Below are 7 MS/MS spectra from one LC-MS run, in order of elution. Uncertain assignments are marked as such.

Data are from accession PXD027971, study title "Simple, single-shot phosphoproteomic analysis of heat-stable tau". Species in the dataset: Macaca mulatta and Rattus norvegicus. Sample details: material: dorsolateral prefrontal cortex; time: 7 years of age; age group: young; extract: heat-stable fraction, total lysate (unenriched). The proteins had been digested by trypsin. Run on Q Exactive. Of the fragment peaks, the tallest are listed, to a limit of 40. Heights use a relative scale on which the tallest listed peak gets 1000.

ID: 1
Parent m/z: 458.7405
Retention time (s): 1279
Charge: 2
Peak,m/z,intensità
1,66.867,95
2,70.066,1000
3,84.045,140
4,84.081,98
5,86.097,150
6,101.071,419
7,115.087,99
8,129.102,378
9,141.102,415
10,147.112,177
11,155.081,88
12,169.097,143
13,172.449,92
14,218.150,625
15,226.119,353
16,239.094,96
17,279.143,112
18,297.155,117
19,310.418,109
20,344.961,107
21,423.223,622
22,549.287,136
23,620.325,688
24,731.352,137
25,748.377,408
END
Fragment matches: {"y1 +K": 147.11, "y2 +A": 218.15, "y5 +TTE": 549.29, "y6 +A": 620.33, "y7 +Q": 748.38, "y8++ +P": 423.22, "b2 +AP": 169.10, "b3 +Q": 297.16, "y1-H2O": 129.10, "y7-NH3": 731.35, "b3-H2O": 279.14, "a2": 141.10, "int(PQ)": 226.12, "imm. P": 70.07, "imm. E-H2O": 84.05, "imm. K-NH3": 84.08, "imm. Q": 101.07}
First choice: APQATTEAK (prob. 99%)
Intensity explained: 88%; Precursor neutral mass: 915.466 Da

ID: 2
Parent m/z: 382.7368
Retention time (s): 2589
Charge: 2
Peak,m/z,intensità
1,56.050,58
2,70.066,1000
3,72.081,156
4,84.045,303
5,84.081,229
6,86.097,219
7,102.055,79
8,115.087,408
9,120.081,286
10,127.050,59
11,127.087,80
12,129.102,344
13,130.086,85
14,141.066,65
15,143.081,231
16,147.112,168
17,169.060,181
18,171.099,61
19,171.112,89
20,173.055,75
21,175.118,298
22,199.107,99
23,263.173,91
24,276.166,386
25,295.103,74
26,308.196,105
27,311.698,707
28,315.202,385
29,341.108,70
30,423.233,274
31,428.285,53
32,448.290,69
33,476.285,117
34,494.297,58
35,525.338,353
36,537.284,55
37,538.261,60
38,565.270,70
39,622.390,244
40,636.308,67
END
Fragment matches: {"y1 +K": 147.11, "y3 +PA": 315.20, "y4 +L": 428.29, "y5 +P": 525.34, "y5++": 263.17, "y6 +P": 622.39, "y6++": 311.70, "b2 +AA": 143.08, "y1-H2O": 129.10, "y1-NH3": 130.09, "a2": 115.09, "int(PPL)": 308.20, "int(PPLPA)": 476.29, "imm. P": 70.07, "imm. K-NH3": 84.08, "imm. L/I": 86.10}
First choice: AAPPLPAK (prob. 99%)
Intensity explained: 61%; Precursor neutral mass: 763.459 Da

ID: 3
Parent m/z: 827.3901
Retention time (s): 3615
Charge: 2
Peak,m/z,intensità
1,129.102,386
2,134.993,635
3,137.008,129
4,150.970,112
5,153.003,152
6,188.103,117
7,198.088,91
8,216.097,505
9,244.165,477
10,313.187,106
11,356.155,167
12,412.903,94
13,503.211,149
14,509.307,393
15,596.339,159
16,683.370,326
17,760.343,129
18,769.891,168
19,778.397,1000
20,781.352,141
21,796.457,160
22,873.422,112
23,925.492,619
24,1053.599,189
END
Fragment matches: {"y2 +PK": 244.17, "y7": 781.35, "b2 +NT": 216.10, "b5 +SAE": 503.21, "b7 +KE": 760.34, "b8 +L": 873.42, "y1-H2O": 129.10, "y3-H3PO4": 313.19, "y5-H3PO4": 509.31, "y6-H3PO4": 596.34, "y7-H3PO4": 683.37, "y8-H3PO4": 796.46, "y9-H3PO4": 925.49, "y10-H3PO4": 1053.60, "b2-H2O": 198.09, "b4-H2O": 356.16, "a2": 188.10, "parent-H3PO4++": 778.40}
First choice: NTSAEKELSSPVS(ph)PK (prob. 99%)
Intensity explained: 80%; Precursor neutral mass: 1652.766 Da

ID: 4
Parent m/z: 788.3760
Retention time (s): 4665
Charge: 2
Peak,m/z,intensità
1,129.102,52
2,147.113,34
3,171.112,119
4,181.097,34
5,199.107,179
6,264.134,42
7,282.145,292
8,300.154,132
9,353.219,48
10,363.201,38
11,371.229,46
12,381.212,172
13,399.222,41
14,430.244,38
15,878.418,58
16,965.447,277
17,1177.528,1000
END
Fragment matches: {"y4": 430.24, "y8": 878.42, "y9 +S": 965.45, "y11 +PD": 1177.53, "b2 +TP": 199.11, "b3 +T": 300.15, "b4 +V": 399.22, "b2-H2O": 181.10, "b3-H2O": 282.15, "b4-H2O": 381.21, "a2": 171.11, "a4": 371.23}
First choice: TPTVPDSPGYMGPTR (prob. 90%)
Intensity explained: 92%; Precursor neutral mass: 1574.737 Da

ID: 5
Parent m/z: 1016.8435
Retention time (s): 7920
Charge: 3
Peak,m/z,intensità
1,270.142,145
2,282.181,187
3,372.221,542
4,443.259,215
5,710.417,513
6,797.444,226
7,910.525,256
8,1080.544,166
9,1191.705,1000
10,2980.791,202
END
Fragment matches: {"y3 +PQK": 372.22, "y4 +A": 443.26, "y7 +PAV": 710.42, "y8 +S": 797.44, "y9 +L": 910.53, "y12 +PAL": 1191.71, "int(TPA)": 270.14, "int(PAL)": 282.18}
First choice: NSFSFSDEKLNSPTDSTPALLSPAVAPQK (prob. 60%)
Precursor neutral mass: 3047.509 Da

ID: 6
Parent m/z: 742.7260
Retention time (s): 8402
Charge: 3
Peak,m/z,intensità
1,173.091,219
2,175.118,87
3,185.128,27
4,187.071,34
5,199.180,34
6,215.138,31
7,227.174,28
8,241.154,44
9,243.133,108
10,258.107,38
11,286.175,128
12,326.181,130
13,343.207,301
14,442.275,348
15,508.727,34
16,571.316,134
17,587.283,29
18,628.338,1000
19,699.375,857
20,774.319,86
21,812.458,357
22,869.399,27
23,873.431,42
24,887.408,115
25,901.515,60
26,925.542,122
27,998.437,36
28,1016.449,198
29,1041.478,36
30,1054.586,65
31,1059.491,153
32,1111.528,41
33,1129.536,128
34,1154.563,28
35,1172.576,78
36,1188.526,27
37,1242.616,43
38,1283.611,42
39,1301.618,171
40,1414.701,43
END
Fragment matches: {"y1 +R": 175.12, "y3 +PA": 343.21, "y4 +V": 442.28, "y7 +AGE": 699.38, "y8 +L": 812.46, "y9 +L": 925.54, "y10 +E": 1054.59, "b2 +TA": 173.09, "b3 +L": 286.18, "b10": 873.43, "b12 +GE": 1059.49, "b13 +L": 1172.58, "b14 +E": 1301.62, "b15 +L": 1414.70, "y3-NH3": 326.18, "b12-H2O": 1041.48, "b13-H2O": 1154.56, "b14-H2O": 1283.61, "int(AL)": 185.13, "int(GE)": 187.07, "int(LL-CO)": 199.18, "int(EL-CO)": 215.14, "int(LL)": 227.17, "int(EL)": 243.13, "int(AGE)": 258.11}
First choice: TALPTSGSSAGELELLAGEVPAR (prob. 99%)
Intensity explained: 64%; Precursor neutral mass: 2225.156 Da

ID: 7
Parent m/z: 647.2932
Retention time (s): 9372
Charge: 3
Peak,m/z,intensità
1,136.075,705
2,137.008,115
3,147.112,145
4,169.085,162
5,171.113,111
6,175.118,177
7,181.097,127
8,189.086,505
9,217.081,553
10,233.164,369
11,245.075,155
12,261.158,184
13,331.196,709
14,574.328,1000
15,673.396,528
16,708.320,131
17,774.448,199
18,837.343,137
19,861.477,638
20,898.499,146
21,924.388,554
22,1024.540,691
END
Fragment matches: {"y1 +K": 147.11, "y3 +PS": 331.20, "y6 +DFD": 708.32, "y8 +SE": 924.39, "b2 +SE": 217.08, "a2": 189.09}
First choice: SESELIDELSEDFDPSK (prob. 90%)
Intensity explained: 32%; Precursor neutral mass: 1938.858 Da